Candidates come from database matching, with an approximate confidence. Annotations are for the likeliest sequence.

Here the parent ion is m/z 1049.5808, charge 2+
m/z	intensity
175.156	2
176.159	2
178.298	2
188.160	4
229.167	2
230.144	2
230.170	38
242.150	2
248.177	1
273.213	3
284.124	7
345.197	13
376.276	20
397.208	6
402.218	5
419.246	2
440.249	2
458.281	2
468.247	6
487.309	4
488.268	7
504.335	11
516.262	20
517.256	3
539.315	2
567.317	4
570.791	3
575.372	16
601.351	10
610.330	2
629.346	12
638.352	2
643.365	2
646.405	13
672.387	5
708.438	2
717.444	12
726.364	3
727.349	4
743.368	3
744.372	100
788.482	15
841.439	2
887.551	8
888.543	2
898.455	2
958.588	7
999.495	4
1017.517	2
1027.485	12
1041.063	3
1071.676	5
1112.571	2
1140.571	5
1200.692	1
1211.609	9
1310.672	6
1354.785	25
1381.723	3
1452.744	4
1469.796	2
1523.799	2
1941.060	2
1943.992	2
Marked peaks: 744.372 -> b5; 230.170 -> cleaved tag; 1354.785 -> y12; 516.262 -> b3; 376.276 -> y1; 575.372 -> y3; 788.482 -> y6; 345.197 -> b1; 646.405 -> y4; 1027.485 -> b8; 629.346 -> b4; 717.444 -> y5; 504.335 -> y2; 601.351 -> a4; 1211.609 -> b10; 887.551 -> y7; 284.124 -> int PGE; 488.268 -> a3; 958.588 -> y8; 468.247 -> int PGELA; 1310.672 -> b11; 397.208 -> int PGEL; 402.218 -> b2; 1140.571 -> b9; 1071.676 -> y9; 487.309 -> y2-NH3; 727.349 -> b5-NH3; 1452.744 -> b13; 567.317 -> int PGELAV; 999.495 -> a8; 1381.723 -> b12; 726.364 -> b5-H2O; 1041.063 -> prec-NH3++; 1469.796 -> y13; 898.455 -> b7; 1523.799 -> b14; 242.150 -> int AVA; 1112.571 -> a9
Call: [TMT6plex]-DGNLDPGELAVAAAAQK[TMT6plex]
P(correct): 99%
Elemental formula: C85[13C]8H154N22[15N]2O30; Matched intensity: 88%; Bonds covered: 15 of 16; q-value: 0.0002; Protein: Valine--tRNA ligase, mitochondrial (Vars2, Q3U2A8); Residues: 688-704

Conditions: The study's record names Homo sapiens and Mus musculus. Sample conditions: method: TMT isobaric labelling, high pH reversed-phase fractionation, nanoLC-MS/MS DDA; fraction: fraction 10. Proteins were subjected to digestion with trypsin. Note that fragmentation was by HCD.